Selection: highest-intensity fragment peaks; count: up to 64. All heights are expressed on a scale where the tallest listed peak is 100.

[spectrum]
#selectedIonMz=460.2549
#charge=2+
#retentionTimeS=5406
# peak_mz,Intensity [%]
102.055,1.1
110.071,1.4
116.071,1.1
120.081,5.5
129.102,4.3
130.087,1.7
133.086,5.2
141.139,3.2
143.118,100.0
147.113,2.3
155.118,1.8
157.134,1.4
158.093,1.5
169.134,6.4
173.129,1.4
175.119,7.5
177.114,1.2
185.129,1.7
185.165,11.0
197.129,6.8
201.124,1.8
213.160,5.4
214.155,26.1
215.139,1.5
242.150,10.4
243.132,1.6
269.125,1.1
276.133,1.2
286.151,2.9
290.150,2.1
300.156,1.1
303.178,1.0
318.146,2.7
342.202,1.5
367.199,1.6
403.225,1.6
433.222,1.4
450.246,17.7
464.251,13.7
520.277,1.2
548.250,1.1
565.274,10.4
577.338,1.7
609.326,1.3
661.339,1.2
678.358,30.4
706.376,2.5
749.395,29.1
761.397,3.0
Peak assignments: {"143.118": "a1", "678.358": "y5", "749.395": "y6", "214.155": "a2", "450.246": "y3", "242.150": "b2", "565.274": "y4", "175.119": "y1", "120.081": "F immonium", "286.151": "y2-NH3", "185.129": "int(AL)", "158.093": "y1-NH3", "433.222": "y3-NH3", "157.134": "int(AL-CO)", "276.133": "int(FQ)", "300.156": "int(ALD)", "548.250": "y4-NH3", "303.178": "y2"}
Best hit: [+57.0215]-IALDFQR
Estimated confidence: 90%
Mods: carbamidomethylation on the N-terminus; Elemental formula: C41H66N12O12; Mass error: +3.2 ppm; Matched intensity: 73%; Bonds covered: 6 of 6; Protein match: Galectin-3 (LGALS3, P17931); Location: 145-151; Taxon: Homo sapiens; Neutral mass: 918.495 Da; Order not shown by the fragments: none

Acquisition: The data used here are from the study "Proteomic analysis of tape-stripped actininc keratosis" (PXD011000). Organism(s): Homo sapiens. The sample: material: skin stratum corneum (tape strip); clinical group: normal skin. Protease for the digest: trypsin. The fragmentation method was HCD, and the measurements were made on Q Exactive.